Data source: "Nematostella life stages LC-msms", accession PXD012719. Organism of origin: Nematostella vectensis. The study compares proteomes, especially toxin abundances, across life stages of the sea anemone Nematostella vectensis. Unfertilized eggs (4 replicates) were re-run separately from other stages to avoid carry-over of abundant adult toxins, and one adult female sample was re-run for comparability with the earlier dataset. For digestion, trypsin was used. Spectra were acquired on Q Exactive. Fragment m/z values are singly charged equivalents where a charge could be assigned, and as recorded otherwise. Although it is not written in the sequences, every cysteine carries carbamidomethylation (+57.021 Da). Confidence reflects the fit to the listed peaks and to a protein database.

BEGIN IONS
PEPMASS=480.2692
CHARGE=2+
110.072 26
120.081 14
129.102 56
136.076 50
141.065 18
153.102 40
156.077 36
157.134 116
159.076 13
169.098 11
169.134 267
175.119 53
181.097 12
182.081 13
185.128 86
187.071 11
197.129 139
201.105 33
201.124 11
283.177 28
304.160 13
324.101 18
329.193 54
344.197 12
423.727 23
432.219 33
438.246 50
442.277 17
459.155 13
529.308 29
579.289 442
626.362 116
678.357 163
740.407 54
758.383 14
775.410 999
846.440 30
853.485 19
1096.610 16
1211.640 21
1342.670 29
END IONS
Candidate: IAPVFQER, probability 0.99
Error: +0.2 ppm | Backbone bonds with an ion: 7 of 7
Interpreted peaks: imm F (120.08) | a2 (157.13) | int. AP (169.10) | int. PV-CO (169.13) | y1 (175.12) | b2 (185.13) | int. PV (197.13) | y2 (304.16) | int. PVF (344.20) | y7++ (423.73) | y3 (432.22) | y4 (579.29) | y5 (678.36) | y6-NH3 (758.38) | y6 (775.41) | y7 (846.44)